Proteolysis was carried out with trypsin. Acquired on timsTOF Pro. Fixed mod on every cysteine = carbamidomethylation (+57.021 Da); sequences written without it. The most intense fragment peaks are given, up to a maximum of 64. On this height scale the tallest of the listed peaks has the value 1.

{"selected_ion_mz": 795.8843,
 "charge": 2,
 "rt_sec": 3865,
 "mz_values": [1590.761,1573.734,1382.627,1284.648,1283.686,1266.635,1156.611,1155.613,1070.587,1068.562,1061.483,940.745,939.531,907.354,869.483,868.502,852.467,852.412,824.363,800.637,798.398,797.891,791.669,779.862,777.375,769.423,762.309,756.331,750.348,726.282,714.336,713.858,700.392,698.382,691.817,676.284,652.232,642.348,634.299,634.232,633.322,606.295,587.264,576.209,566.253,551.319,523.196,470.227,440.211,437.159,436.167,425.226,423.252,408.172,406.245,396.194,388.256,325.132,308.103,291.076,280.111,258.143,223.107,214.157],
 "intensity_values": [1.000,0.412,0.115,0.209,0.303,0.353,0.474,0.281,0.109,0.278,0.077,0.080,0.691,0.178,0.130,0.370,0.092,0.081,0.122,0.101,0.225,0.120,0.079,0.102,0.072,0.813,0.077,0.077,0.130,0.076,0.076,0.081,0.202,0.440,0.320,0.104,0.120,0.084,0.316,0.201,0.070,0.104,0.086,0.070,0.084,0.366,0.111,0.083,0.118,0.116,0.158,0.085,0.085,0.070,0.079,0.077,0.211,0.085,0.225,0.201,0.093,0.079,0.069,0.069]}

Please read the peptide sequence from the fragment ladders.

The neutral mass calculated from the precursor m/z 795.8843 and charge 2+ is 1589.754 Da.

Stepping through the y ions from the C-terminus, beginning from water plus a proton (19.018):
y? 388.256: +369.238 = a gap that this step does not resolve
y? 551.319: +163.063 = Y
y? 698.382: +147.063 = F
y? 769.423: +71.041 = A
y? 868.502: +99.079 = V
y? 939.531: +71.029 = A
y? 1068.562: +129.031 = E
y? 1155.613: +87.051 = S
y? 1283.686: +128.073 = Q
Whole peptide (MH+) minus the last y ion: 307.08 = tentatively C(+57.02) + M(+15.99), order unknown

b-ion ladder, read starting at the N-terminus, from a single proton (1.007):
b2 308.103: +307.096 = tentatively C(+57.02) + F, order unknown
b3 436.167: +128.064 = Q
b4 523.196: +87.029 = S
b5 652.232: +129.036 = E

Reading, N- to C-terminus: {307.096}QSEAVAFY{369.238} (unresolved stretches are given as masses).

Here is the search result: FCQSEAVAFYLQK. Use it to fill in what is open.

The gap of 307.096 is FC(cam), calculated 307.099.
The gap of 369.238 is LQK, calculated 369.238.
The peptide's calculated mass is 1589.755 Da.

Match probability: 99%
Matched peaks:
  388.256 y3
  551.319 y4
  698.382 y5
  769.423 y6
  868.502 y7
  939.531 y8
  1068.562 y9
  1155.613 y10
  1283.686 y11
  308.103 b2
  436.167 b3
  523.196 b4
  652.232 b5
  258.143 y2-NH3
  1266.635 y11-NH3
  633.322 y11-H2O++
  634.232 b5-H2O
  280.111 a2
  408.172 a3
  1590.761 p